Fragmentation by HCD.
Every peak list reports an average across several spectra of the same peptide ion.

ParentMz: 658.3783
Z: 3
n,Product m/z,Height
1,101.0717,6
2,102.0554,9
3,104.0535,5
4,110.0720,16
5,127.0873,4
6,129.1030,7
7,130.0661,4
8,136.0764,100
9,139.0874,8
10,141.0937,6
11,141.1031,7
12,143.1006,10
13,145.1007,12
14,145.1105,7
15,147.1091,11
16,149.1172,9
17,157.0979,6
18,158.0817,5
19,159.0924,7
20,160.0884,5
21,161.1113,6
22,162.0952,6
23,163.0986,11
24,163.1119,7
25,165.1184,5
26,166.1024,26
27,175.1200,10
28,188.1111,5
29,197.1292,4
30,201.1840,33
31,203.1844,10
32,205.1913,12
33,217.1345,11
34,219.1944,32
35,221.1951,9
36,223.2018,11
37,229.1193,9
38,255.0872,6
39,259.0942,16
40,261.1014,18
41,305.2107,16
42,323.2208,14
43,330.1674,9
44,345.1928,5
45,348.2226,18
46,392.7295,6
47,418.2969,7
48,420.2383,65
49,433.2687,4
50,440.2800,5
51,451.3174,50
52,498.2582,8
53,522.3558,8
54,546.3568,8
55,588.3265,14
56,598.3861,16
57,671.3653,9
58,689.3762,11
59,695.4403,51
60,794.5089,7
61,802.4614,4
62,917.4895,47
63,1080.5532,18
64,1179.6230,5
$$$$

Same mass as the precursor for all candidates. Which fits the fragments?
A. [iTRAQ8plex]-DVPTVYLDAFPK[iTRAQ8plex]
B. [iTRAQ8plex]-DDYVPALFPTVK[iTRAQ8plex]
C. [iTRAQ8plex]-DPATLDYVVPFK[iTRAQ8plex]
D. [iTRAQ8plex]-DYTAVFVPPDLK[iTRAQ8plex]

Candidate C, [iTRAQ8plex]-DPATLDYVVPFK[iTRAQ8plex]. b and y ion matches: 4 for A, 2 for B, 12 for C and 2 for D.

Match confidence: 0.99
What each peak is: 136.0764 is immonium Y | 420.2383 is b(1) | 695.4403 is y(3) | 451.3174 is y(1) | 917.4895 is b(6) | 1080.5532 is b(7) | 348.2226 is y(3)^2+ | 598.3861 is y(2) | 305.2107 is whole tag | 588.3265 is b(3) | 689.3762 is b(4) | 671.3653 is b(4)-18 | 229.1193 is LD internal | 330.1674 is TLD internal | 498.2582 is PATLD internal | 794.5089 is y(4) | 1179.6230 is b(8) | 197.1292 is VP internal | 802.4614 is b(5)